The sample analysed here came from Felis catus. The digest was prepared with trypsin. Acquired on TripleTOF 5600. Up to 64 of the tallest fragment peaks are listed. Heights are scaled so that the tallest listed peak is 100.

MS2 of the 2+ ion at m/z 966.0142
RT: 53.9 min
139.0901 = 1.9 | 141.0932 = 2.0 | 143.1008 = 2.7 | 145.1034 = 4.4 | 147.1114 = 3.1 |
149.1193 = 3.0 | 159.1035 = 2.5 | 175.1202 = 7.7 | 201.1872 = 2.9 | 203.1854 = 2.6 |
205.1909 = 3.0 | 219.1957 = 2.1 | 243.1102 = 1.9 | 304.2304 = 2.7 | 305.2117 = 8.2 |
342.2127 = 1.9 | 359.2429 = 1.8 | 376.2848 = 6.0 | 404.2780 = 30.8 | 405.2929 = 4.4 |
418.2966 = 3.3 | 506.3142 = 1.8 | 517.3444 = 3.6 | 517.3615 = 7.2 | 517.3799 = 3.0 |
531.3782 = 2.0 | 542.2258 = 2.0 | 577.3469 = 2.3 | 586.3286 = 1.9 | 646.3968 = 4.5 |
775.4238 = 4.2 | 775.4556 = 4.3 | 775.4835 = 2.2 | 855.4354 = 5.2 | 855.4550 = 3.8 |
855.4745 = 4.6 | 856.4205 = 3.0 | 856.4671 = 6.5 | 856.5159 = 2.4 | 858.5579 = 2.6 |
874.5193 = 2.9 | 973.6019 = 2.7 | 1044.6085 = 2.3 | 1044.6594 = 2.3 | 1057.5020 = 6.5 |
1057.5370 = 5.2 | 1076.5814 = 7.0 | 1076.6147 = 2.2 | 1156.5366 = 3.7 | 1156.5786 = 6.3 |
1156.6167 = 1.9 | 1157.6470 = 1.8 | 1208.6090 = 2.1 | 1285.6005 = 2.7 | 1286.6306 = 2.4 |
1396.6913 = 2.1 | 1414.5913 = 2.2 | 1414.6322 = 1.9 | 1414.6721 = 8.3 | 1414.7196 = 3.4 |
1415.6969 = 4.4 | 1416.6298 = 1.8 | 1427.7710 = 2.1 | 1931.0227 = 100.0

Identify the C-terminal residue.
Arginine, symbol R.

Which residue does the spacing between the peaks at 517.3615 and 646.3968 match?
Observed 129.0353, residue mass 129.0426, matched to glutamate (E).

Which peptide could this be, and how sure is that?
1. (+304.21)-VIEEVSDMFAFIAR | very strong

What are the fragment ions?
p (1931.0227), b1 (404.2780), y12 (1414.6721), whole tag (305.2117), y1 (175.1202), b2 (517.3615), b7 (1076.5814), y9 (1057.5020), y10 (1156.5786), a1 (376.2848), b3 (646.3968), b4 (775.4556), y7 (855.4550), b5 (874.5193), y11 (1285.6005), b5-H2O (856.5159), y5 (577.3469), y3-NH3 (342.2127), y4 (506.3142), y3 (359.2429)

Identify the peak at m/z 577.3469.
The signal at m/z 577.3469 corresponds to y5, namely the last 5 residues (AFIAR), charge 1+.